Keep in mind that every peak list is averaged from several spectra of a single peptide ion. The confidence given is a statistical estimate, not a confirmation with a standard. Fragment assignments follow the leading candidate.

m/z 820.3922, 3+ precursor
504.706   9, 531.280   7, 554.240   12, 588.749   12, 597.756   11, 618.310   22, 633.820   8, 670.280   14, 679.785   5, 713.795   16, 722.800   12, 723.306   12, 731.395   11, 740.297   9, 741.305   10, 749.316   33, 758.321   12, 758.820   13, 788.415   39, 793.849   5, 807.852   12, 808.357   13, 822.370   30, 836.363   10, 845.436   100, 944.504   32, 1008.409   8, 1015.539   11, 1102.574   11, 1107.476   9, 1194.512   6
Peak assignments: y8 (845.436); y7 (788.415); b14-H2O++ (749.316); y9 (944.504); y5 (618.310); b13-H2O++ (713.795); b12-H2O++ (670.280); b14++ isotope (758.820); b15++ isotope (808.357); b15++ (807.852); b11-H2O++ (588.749); b10++ (554.240); b13++ isotope (723.306); b14++ (758.321); b13++ (722.800); y6 (731.395); y11 (1102.574); y10 (1015.539); b11++ (597.756); b16++ (836.363); b9++ (504.706); b6 (740.297); b10 (1107.476); b9 (1008.409); y4 (531.280); b11 (1194.512)
Suggested sequence: NMLHEDPGNVSYSAVGGLSDQIR (99%)
Calculated monoisotopic mass: 2458.1547 Da
Intensity explained: 89%
Bond coverage: 12 of 22
Order taken from the database: N1-D6, P7-N9, D20-R23

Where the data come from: Source organism: Zea mays. Fragmentation = CID.